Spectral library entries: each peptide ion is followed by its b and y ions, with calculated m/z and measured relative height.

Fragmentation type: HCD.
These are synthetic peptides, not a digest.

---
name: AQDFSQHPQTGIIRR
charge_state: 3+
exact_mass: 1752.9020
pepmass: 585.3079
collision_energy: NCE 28
peak_mz: [175.12,200.10,315.13,462.20,470.79,539.32,603.35,646.86,677.29,712.35,720.40,777.91,814.35]
i: [4,17,9,2,16,12,5,24,1,2,28,100,2]
ann: ["y1","b2","b3","b4","y8++","y9++","y10++","y11++","b6","b13++","y12++","y13++","b7"]

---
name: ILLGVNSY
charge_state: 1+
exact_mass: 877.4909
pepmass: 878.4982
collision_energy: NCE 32
peak_mz: [182.08,227.18,269.11,340.26,383.16,397.28,482.22,496.35,539.25,610.39,652.33,697.42,765.41]
i: [4,100,19,14,23,46,3,10,3,4,7,2,1]
ann: ["y1","b2","y2","b3","y3","b4","y4","b5","y5","b6","y6","b7","y7"]

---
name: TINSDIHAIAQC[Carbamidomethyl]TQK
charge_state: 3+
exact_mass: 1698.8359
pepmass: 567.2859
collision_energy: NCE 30
peak_mz: [147.11,215.14,275.17,329.18,376.22,528.77,536.25,585.31,642.82,644.33,664.31,686.34,713.34,735.35,743.36,799.90,848.43,919.47,1036.54,1056.53]
i: [8,23,3,2,3,17,7,14,5,1,6,15,2,35,100,5,16,23,1,14]
ann: ["y1","b2","y2","b3","y3","y9++","y4","y10++","y11++","b6","y5","y12++","b13++","y6","y13++","y14++","y7","y8","b10","y9"]

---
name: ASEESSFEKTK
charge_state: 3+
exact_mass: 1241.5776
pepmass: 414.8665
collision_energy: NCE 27
peak_mz: [147.11,159.08,188.63,248.16,288.12,326.69,370.20,376.26,413.72,417.16,478.24,505.30,542.76,586.28,652.37,739.40,826.43,955.47,1084.52]
i: [13,37,1,19,1,7,12,22,35,1,38,27,38,100,27,29,55,28,1]
ann: ["y1","b2","y3++","y2","b3","y5++","y6++","y3","y7++","b4","y8++","y4","y9++","y10++","y5","y6","y7","y8","y9"]

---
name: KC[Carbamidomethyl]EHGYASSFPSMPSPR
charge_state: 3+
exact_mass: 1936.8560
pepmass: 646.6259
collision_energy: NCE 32
peak_mz: [175.12,228.63,272.17,278.12,294.15,306.63,359.20,386.19,388.16,423.68,456.26,459.73,467.20,503.24,510.71,555.23,587.30,612.26,632.77,674.33,771.38,775.32,846.36,905.39,918.45,933.39,1005.48,1020.42,1092.51,1163.55,1167.49]
i: [6,5,4,2,2,3,3,32,6,13,57,3,8,1,7,5,15,5,1,32,100,5,6,1,7,3,4,10,4,3,13]
ann: ["y1","y4++","y2","b4++","y5++","b5++","y3","y7++","b6++","b7++","y4","y8++","b8++","y9++","b9++","b4","y5","b5","b11++","y6","y7","b6","b7","y16++","y8","b8","y9","b9","y10","y11","b10"]

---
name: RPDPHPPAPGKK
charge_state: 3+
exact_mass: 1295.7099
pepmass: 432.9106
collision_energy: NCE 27
peak_mz: [147.11,299.19,302.15,347.72,369.19,429.28,464.77,466.24,511.76,575.81,597.37,603.30,694.42]
i: [11,5,10,42,100,10,47,5,4,8,15,33,62]
ann: ["y1","y6++","b5++","y7++","b3","y4","y9++","b4","b10++","b11++","y6","b5","y7"]

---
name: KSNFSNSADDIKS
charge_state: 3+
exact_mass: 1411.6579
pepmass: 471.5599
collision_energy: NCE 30
peak_mz: [106.05,216.13,234.14,282.64,289.15,324.66,330.18,347.23,368.18,383.18,425.20,462.26,477.25,564.28,577.28,648.32,678.32,735.35,765.35,849.39]
i: [49,8,51,4,3,4,18,36,5,22,4,30,35,22,100,35,28,19,21,7]
ann: ["y1","b2","y2","b5++","y5++","y6++","b3","y3","y7++","b7++","y8++","y4","b4","b5","y5","y6","b6","y7","b7","y8"]